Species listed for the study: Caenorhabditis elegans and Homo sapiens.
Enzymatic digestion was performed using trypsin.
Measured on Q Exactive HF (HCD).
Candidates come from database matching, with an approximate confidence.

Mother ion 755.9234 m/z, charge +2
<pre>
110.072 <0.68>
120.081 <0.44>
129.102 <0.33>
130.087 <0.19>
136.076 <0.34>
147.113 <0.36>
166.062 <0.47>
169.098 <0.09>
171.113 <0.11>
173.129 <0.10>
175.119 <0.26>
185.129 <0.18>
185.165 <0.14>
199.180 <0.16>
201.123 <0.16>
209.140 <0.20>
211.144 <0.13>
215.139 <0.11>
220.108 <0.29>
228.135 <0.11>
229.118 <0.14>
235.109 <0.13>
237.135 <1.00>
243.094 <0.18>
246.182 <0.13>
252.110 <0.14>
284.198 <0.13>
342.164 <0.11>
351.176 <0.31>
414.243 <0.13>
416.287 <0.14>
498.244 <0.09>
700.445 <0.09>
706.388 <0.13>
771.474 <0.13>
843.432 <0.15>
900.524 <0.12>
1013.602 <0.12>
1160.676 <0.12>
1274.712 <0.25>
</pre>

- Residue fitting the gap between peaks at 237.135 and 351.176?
  The spacing comes out at 114.041. That corresponds to asparagine (N), residue mass 114.043.

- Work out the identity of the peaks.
  imm(H)	110.072
imm(F)	120.081
y1-H2O	129.102
y1-NH3	130.087
y1	147.113
int LG	171.113
a2	209.140
int NL	228.135
b2	237.135
y2	246.182
int HN	252.110
int LGL	284.198
b3	351.176
y4	416.287
b4	498.244
y13++	706.388
y8	771.474
y9	900.524
y10	1013.602
y11	1160.676
y12	1274.712

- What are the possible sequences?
  VHNFLEAGNLGLVK 0.99

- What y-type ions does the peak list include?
  y1, y2, y4, y8, y9, y10, y11, y12 and y13.